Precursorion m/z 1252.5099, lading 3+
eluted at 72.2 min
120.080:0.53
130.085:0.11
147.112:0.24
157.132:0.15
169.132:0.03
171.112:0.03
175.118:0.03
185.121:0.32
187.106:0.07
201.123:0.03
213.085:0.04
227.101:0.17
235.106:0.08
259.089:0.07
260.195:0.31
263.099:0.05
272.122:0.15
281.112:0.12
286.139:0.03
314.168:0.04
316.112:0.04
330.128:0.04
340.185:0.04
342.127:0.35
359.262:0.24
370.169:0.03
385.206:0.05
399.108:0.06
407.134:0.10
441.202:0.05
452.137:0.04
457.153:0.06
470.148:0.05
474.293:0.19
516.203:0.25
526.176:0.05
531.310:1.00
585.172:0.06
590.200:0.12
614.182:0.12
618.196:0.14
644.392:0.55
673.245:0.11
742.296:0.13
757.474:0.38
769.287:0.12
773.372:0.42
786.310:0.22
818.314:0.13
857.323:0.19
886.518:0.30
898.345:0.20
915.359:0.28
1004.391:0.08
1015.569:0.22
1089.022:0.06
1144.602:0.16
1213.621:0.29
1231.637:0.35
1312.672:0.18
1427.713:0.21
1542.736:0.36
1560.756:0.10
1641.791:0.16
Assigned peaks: 147.11 [y1 +K] | 260.20 [y2 +L] | 359.26 [y3 +V] | 474.29 [y4 +D] | 531.31 [y5 +G] | 644.39 [y6 +L] | 757.47 [y7 +L] | 886.52 [y8 +E] | 1144.60 [y10 +EE] | 314.17 [b3 +ALE] | 915.36 [b9] | 130.09 [y1-NH3] | 1213.62 [y11-H3PO4] | 1427.71 [y13-H3PO4] | 1542.74 [y14-H3PO4] | 769.29 [b8-NH3] | 157.13 [a2] | 171.11 [int LG] | 213.09 [int DP] | 227.10 [int EP] | 235.11 [int SF] | 259.09 [int EE] | 263.10 [int DF] | 272.12 [int GDV] | 286.14 [int LGD] | 316.11 [int ADE] | 330.13 [int VDD] | 342.13 [int DEP] | 385.21 [int LGDV] | 457.15 [int DPED] | 614.18 [int PSFS[Phospho]D] | 120.08 [immonium F]
Peptide: ALENGDADEPSFS[Phospho]DPEDFVDDVS[Phospho]EEELLGDVLK
Confidence: 50%
Next best: ALENGDADEPS[Phospho]FSDPEDFVDDVS[Phospho]EEELLGDVLK 45%
Positional isomers that this scan does not fully resolve.
Protein's organism: Homo sapiens; Neutral mass: 3754.508 Da

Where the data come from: Species of origin: Homo sapiens. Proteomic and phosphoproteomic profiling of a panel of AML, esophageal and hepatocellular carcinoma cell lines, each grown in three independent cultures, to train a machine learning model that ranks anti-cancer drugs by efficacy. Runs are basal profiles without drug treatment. Sample details: material: cancer cell line. The proteins were cleaved with trypsin. The experiment used Q Exactive Plus as its mass spectrometer.